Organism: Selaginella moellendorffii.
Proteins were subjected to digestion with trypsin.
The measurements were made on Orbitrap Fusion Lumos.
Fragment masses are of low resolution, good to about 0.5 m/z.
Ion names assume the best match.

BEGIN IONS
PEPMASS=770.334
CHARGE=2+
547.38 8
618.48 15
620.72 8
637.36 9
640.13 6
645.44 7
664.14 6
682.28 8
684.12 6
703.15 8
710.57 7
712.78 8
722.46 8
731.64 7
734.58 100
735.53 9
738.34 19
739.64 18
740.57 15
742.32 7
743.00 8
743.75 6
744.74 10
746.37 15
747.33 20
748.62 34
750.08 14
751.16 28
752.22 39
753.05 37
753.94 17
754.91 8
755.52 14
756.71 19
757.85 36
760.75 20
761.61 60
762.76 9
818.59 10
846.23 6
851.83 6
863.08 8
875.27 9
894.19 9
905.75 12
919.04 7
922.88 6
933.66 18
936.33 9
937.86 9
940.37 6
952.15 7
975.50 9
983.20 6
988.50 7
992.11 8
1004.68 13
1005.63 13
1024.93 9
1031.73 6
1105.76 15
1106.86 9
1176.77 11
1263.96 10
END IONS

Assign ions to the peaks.
547.38 (y5+) | 618.48 (y6+) | 731.64 (y7+) | 818.59 (y8+) | 933.66 (y9+) | 1004.68 (y10+) | 1105.76 (y11+) | 1176.77 (y12+) | 722.46 (b7+) | 761.61 (parent-H2O++) | 1106.86 (y11+ isotope)

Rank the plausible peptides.
M(ox)ESATADSIAEDAGR - near certain, 99%

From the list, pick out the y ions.
y5, y6, y7, y8, y9, y10, y11 and y12.

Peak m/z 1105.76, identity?
The ion y11+ accounts for m/z 1105.76: the last 11 residues (TADSIAEDAGR), charge 1+.

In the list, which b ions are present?
b7.

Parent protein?
MINDY deubiquitinase domain-containing protein (SELMODRAFT_437710, D8QP19), residues 365 to 379.